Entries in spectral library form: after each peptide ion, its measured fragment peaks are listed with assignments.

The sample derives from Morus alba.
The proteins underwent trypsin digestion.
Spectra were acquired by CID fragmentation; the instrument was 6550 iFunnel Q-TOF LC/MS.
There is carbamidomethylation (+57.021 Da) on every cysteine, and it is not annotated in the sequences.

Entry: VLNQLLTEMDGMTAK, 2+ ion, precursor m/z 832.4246
72.080|1.00 imm V
86.094|0.30 imm L/I
129.099|0.20
130.063|0.22
143.106|0.37
149.105|0.22
185.163|0.35 a2
218.150|0.44 y2
243.105|0.24
319.191|0.23
327.201|0.21 b3
339.160|0.22
344.226|0.23
356.192|0.55 int. LNQ
452.260|0.26
455.257|0.76 b4
469.269|0.30
499.219|0.23
529.769|0.33
540.359|0.25
568.343|0.80 b5
608.306|0.21
647.305|0.21
664.395|0.41 b6-NH3
674.846|0.20
676.341|0.21
681.431|0.54 b6
726.346|0.68 y13(2+)
768.846|0.22
770.682|0.27
790.375|0.22
805.550|0.24
823.422|0.31 precursor-H2O(2+)
823.914|0.47 precursor-NH3(2+)
882.372|0.33 y8
983.410|0.63 y9
1074.570|0.24
1096.493|0.73 y10
1180.507|0.21
1209.588|0.37 y11
Conf.: very high, 99%